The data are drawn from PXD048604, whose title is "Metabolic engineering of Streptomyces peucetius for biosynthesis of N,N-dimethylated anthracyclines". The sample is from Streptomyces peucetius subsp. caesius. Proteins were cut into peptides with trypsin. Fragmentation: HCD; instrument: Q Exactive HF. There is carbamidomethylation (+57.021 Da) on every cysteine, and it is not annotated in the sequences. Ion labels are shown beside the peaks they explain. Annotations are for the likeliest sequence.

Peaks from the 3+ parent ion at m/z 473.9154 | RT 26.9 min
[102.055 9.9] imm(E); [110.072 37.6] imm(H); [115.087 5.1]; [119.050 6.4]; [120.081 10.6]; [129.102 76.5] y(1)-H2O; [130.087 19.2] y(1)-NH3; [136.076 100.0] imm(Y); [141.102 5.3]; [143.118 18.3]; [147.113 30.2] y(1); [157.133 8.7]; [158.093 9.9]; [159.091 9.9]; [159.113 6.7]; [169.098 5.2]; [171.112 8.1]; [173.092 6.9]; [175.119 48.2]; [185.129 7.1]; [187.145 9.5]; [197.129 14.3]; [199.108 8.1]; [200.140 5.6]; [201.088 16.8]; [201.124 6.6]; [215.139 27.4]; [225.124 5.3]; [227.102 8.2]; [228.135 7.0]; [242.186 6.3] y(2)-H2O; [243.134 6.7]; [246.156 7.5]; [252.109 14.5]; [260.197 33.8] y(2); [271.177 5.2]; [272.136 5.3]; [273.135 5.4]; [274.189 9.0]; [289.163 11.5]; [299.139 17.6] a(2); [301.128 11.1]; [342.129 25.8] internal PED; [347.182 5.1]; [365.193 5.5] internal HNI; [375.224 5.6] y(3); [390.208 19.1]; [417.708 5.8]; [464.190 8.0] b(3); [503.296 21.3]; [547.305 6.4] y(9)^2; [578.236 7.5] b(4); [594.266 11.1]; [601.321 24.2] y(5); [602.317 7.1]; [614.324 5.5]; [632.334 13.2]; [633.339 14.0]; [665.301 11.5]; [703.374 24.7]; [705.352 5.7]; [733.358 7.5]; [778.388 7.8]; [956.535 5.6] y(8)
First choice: YYHNIKPEDLK (low, 50%); YYHNLKPEDLK (low, 50%)
Observed mass: 1418.724 Da
Another precursor seems to contribute: ELAELTNR/2 at m/z 473.26, with 175.119 is y(1); 243.134 is b(2); 289.163 is y(2); 390.208 is y(3); 503.296 is y(4); 632.334 is y(5); 703.374 is y(6)